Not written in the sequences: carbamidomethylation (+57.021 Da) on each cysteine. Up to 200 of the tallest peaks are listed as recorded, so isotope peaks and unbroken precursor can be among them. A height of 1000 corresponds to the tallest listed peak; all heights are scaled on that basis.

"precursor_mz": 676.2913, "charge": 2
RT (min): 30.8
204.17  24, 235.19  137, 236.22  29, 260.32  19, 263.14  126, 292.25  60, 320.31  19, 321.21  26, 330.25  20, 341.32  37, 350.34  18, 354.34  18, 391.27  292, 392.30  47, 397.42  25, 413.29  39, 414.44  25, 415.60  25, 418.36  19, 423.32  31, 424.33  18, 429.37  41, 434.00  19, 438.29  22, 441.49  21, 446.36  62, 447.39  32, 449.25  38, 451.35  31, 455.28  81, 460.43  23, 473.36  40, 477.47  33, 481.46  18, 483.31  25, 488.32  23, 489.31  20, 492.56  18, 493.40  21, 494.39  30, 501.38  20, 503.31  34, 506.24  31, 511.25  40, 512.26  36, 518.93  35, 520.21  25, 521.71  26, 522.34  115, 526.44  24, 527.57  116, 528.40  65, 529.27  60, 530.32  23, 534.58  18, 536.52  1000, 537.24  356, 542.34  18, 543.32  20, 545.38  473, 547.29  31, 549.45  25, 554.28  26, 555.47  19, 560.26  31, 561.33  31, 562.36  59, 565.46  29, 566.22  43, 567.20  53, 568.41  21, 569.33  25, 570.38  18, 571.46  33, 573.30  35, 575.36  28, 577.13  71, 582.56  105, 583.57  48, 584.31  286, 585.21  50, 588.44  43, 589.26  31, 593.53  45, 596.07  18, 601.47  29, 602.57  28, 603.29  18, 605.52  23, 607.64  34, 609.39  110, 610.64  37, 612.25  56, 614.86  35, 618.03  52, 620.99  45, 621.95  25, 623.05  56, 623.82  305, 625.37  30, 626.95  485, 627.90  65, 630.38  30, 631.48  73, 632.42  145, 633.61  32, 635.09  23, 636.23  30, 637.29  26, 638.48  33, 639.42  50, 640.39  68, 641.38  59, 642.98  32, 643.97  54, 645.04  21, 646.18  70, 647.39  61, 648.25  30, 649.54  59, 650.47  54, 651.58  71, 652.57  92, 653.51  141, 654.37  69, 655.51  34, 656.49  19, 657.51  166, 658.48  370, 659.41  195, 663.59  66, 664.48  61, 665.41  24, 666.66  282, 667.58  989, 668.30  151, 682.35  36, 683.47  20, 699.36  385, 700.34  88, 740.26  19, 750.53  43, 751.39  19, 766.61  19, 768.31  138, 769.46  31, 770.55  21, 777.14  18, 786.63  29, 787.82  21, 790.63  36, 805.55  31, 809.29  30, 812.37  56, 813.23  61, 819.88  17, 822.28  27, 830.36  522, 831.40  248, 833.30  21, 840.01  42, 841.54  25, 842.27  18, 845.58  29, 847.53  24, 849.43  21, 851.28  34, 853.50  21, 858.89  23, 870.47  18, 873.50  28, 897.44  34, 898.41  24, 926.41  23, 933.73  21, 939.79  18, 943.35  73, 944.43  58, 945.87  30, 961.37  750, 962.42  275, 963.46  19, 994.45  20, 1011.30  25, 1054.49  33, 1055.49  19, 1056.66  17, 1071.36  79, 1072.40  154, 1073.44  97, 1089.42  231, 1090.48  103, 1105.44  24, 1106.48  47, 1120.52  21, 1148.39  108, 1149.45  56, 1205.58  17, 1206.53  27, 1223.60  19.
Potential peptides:
1. VYQMMDENHGK - almost certain
PTMs: none | Mass error: -1.2 ppm | Matched intensity: 43% | Precursor neutral mass: 1350.568 Da
Matched peaks: 204.17 -> y2 | 455.28 -> y4 | 584.31 -> y5 | 699.36 -> y6 | 830.36 -> y7 | 961.37 -> y8 | 1089.42 -> y9 | 545.38 -> y9^2 | 626.95 -> y10^2 | 263.14 -> b2 | 391.27 -> b3 | 522.34 -> b4 | 768.31 -> b6 | 897.44 -> b7 | 1148.39 -> b9 | 812.37 -> y7-H2O | 943.35 -> y8-H2O | 1072.40 -> y9-NH3 | 636.23 -> b5-NH3 | 235.19 -> a2 | 667.58 -> p-H2O^2 | 392.30 -> b3 isotope | 585.21 -> y5 isotope | 700.34 -> y6 isotope | 769.46 -> b6 isotope | 831.40 -> y7 isotope | 898.41 -> b7 isotope | 962.42 -> y8 isotope | 1073.44 -> y9-NH3 isotope | 1090.48 -> y9 isotope | 1149.45 -> b9 isotope

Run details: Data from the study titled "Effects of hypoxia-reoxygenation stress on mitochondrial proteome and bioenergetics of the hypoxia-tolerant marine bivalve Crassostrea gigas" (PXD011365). Taxon: Magallana gigas. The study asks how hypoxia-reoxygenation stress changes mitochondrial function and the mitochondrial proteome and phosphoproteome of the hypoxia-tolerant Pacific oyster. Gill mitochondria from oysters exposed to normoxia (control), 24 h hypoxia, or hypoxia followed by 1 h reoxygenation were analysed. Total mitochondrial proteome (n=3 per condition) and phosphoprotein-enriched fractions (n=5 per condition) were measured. The sample: material: gill mitochondria; extract: phosphoprotein-enriched mitochondrial proteins. Peptides were produced with trypsin as the protease. Fragmentation mode: CID. Low-resolution MS/MS; allow 0.5 m/z on fragment masses.